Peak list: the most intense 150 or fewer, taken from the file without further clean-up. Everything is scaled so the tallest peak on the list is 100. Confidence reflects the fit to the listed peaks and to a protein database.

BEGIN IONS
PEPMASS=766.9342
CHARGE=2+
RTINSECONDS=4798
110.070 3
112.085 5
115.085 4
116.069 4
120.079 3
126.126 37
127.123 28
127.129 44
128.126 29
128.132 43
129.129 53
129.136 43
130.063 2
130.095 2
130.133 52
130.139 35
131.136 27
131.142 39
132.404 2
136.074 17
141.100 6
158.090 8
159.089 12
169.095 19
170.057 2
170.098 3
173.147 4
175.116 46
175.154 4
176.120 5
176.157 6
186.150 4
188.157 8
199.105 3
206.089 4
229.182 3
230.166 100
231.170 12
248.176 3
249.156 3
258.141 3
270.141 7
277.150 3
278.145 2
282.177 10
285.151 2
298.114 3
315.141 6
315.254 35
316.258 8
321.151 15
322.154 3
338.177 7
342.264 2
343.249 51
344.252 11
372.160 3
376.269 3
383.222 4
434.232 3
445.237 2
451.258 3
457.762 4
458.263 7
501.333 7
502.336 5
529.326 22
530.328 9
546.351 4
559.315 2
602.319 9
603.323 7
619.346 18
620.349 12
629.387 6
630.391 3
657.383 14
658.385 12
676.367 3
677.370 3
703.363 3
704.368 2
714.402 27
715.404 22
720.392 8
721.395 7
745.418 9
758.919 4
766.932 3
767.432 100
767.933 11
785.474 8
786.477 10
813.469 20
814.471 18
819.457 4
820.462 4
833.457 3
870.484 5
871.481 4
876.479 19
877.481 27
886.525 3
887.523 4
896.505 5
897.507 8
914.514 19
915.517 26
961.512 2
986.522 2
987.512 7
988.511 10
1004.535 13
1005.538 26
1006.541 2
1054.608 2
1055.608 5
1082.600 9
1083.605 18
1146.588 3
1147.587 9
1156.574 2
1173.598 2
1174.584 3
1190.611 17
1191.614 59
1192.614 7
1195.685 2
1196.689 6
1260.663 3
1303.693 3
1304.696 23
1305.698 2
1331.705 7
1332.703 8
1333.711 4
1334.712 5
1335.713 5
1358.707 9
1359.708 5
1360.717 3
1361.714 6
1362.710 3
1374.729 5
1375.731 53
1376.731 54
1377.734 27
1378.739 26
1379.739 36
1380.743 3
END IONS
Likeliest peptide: (+229.16)-LWQGVTPAIYR - high
Chemical formula: C70[13C]4H114N17[15N]O17 | Theoretical neutral mass: 1531.8714 Da | Mass error: -11.4 ppm | Bond coverage: 9 of 10 | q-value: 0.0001 | Precursor neutral mass: 1531.854 Da | Stretches of unproven order: P7-A8
Identified fragments:
| m/z | ion |
|---|---|
| 112.085 | imm(R-NH3) |
| 126.126 | reporter |
| 127.123 | reporter |
| 127.129 | reporter |
| 128.126 | reporter |
| 128.132 | reporter |
| 129.129 | reporter |
| 129.136 | reporter |
| 130.133 | reporter |
| 130.139 | reporter |
| 131.136 | reporter |
| 131.142 | reporter |
| 136.074 | imm(Y) |
| 158.090 | y1-NH3 |
| 159.089 | imm(W) |
| 175.116 | y1 |
| 176.120 | y1 M+1 |
| 230.166 | whole tag |
| 231.170 | whole tag M+1 |
| 258.141 | GVT internal |
| 270.141 | TPA internal |
| 282.177 | PAI internal |
| 285.151 | QGV internal |
| 315.254 | a1 |
| 316.258 | a1 M+1 |
| 321.151 | y2-NH3 |
| 322.154 | y2-NH3 M+1 |
| 338.177 | y2 |
| 343.249 | b1 |
| 344.252 | b1 M+1 |
| 372.160 | WQG internal |
| 383.222 | TPAI internal |
| 434.232 | y3-NH3 |
| 445.237 | PAIY internal |
| 451.258 | y3 |
| 501.333 | a2 |
| 502.336 | a2 M+1 |
| 529.326 | b2 |
| 530.328 | b2 M+1 |
| 602.319 | y5-NH3 |
| 603.323 | y5-NH3 M+1 |
| 619.346 | y5 |
| 620.349 | y5 M+1 |
| 629.387 | a3 |
| 630.391 | a3 M+1 |
| 657.383 | b3 |
| 703.363 | y6-NH3 |
| 704.368 | y6-NH3 M+1 |
| 714.402 | b4 |
| 715.404 | b4 M+1 |
| 720.392 | y6 |
| 721.395 | y6 M+1 |
| 766.932 | precursor++ |
| 785.474 | a5 |
| 813.469 | b5 |
| 814.471 | b5 M+1 |
| 819.457 | y7 |
| 820.462 | y7 M+1 |
| 876.479 | y8 |
| 886.525 | a6 |
| 896.505 | b6-H2O |
| 914.514 | b6 |
| 986.522 | y9-H2O |
| 987.512 | y9-NH3 |
| 1004.535 | y9 |
| 1054.608 | a8 |
| 1082.600 | b8 |
| 1190.611 | y10 |
| 1195.685 | b9 |

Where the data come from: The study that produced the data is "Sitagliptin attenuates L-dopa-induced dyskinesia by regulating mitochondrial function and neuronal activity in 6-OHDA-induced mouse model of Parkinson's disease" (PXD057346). Species sampled: Mus musculus. Sample details: run type: fraction series; material: striatum; mixed conditions: vehicle + L-dopa and sitagliptin + L-dopa; fraction: fraction 01. Proteolytic enzyme: trypsin. The peptide ions were fragmented by HCD; the mass spectrometer was Orbitrap Exploris 240.